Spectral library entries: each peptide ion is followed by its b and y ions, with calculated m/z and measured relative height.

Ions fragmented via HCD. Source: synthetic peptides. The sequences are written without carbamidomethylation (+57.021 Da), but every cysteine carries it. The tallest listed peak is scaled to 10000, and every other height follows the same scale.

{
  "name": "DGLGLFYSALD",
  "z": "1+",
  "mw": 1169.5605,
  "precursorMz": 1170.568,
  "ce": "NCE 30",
  "peaks": [[247.1288,2200,"y2"],[286.1397,3601,"b3"],[343.1612,10000,"b4"],[405.1980,1100,"y4"],[456.2453,7500,"b5"],[568.2613,2200,"y5"],[603.3137,4600,"b6"],[715.3297,600,"y6"],[766.3770,900,"b7"],[853.4091,1000,"b8"],[924.4462,1000,"b9"]]
}

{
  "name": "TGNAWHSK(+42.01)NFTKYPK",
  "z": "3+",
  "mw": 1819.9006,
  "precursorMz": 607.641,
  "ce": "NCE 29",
  "peaks": [[147.1128,1801,"y1"],[159.0764,3999,"b2"],[244.1656,7598,"y2"],[273.1194,2500,"b3"],[344.1565,1100,"b4"],[407.2289,2200,"y3"],[519.7412,300,"b9^2"],[535.3239,500,"y4"],[577.8138,1600,"y9^2"],[636.3715,1400,"y5"],[646.3433,6699,"y10^2"],[739.3830,7402,"y11^2"],[774.9016,6899,"y12^2"],[783.4399,1200,"y6"],[789.3784,1200,"b13^2"],[831.9230,9199,"y13^2"],[837.9048,700,"b14^2"],[860.4337,10000,"y14^2"],[897.4828,1500,"y7"],[1038.4752,400,"b9"],[1154.6205,1700,"y9"],[1291.6793,500,"y10"]]
}

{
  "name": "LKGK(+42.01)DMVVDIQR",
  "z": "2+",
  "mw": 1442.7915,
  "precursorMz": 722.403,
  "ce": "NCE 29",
  "peaks": [[175.1190,800,"y1"],[242.1863,2100,"b2"],[299.2078,200,"b3"],[303.1775,600,"y2"],[416.2616,2700,"y3"],[469.3133,700,"b4"],[531.2885,1500,"y4"],[584.3402,1000,"b5"],[630.3569,1801,"y5"],[665.8610,5601,"y11^2"],[715.3807,500,"b6"],[729.4254,1500,"y6"],[814.4492,600,"b7"],[860.4658,2500,"y7"],[913.5176,500,"b8"],[975.4928,3701,"y8"],[1028.5444,900,"b9"],[1141.6285,100,"b10"],[1145.5983,1100,"y9"],[1202.6198,10000,"y10"],[1269.6871,100,"b11"]]
}

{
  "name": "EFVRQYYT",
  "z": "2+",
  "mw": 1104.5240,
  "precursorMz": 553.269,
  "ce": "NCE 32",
  "peaks": [[120.0655,5601,"y1"],[277.1183,1200,"b2"],[283.1288,2700,"y2"],[330.6768,200,"b5^2"],[412.2085,300,"b6^2"],[415.2138,300,"y6^2"],[532.2878,1801,"b4"],[660.3464,4299,"b5"],[730.3519,2300,"y5"],[823.4097,10000,"b6"],[829.4203,4199,"y6"],[976.4887,400,"y7"],[986.4730,2900,"b7"]]
}

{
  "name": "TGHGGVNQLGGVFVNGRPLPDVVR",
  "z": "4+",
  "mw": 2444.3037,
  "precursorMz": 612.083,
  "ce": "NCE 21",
  "peaks": [[312.1484,100,"b7^2"],[376.1777,2100,"b8^2"],[432.7198,1300,"b9^2"],[456.9297,300,"y12^3"],[461.2305,400,"b10^2"],[489.7412,300,"b11^2"],[509.2467,100,"b6"],[539.2755,400,"b12^2"],[561.8226,400,"y10^2"],[565.6616,300,"y16^3"],[611.3568,800,"y11^2"],[623.2896,300,"b7"],[684.8909,2500,"y12^2"],[734.4252,300,"y13^2"],[751.3482,2000,"b8"],[762.9359,1600,"y14^2"],[791.4467,10000,"y15^2"],[847.9886,1000,"y16^2"],[864.4323,100,"b9"],[978.4752,200,"b11"]]
}